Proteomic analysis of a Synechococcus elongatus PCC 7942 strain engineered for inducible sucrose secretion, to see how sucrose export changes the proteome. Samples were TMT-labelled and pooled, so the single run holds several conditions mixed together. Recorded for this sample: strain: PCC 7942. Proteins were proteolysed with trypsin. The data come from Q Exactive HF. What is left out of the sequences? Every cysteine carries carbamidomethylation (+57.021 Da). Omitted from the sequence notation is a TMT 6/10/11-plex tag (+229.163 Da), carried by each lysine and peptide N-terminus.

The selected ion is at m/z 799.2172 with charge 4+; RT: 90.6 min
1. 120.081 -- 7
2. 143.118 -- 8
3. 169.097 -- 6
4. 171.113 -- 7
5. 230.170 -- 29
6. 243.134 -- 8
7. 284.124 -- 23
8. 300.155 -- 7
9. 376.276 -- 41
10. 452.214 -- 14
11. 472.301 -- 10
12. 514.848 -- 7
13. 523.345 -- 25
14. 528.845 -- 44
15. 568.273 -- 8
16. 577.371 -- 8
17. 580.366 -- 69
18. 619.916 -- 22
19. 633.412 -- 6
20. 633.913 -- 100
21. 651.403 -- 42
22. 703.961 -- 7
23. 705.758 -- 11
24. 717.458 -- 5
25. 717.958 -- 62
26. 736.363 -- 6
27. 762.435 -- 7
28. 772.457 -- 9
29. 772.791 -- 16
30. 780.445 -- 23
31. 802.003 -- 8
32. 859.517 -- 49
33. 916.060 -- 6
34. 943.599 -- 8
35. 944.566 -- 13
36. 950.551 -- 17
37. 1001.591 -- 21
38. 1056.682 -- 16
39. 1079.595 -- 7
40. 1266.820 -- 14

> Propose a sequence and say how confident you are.
ELGGKIPIPAPADLGNLEGLEAGFK (99%)

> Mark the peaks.
120.08 = imm F | 143.12 = internal LG-CO | 169.10 = internal PA | 171.11 = internal LG | 230.17 = whole tag | 243.13 = internal LE | 284.12 = internal PAD | 300.16 = internal ADL | 376.28 = y1 | 452.21 = internal PAPAD | 472.30 = b2 | 523.35 = y2 | 528.85 = b6²⁺ | 568.27 = internal PADLGN | 577.37 = b7²⁺ | 580.37 = y3 | 633.91 = b8²⁺ | 651.40 = y4 | 717.96 = b10²⁺ | 762.44 = y5-H2O | 780.45 = y5 | 802.00 = b12²⁺ | 859.52 = b13²⁺ | 916.06 = b14²⁺ | 943.60 = b5 | 944.57 = b15²⁺ | 950.55 = y7 | 1001.59 = b16²⁺ | 1056.68 = b6 | 1079.60 = y8 | 1266.82 = b8

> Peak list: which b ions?
b2, b5, b6, b7, b8, b10, b12, b13, b14, b15 and b16.

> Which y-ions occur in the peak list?
y1, y2, y3, y4, y5, y7 and y8.

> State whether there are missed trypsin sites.
Missed after K5; count 1.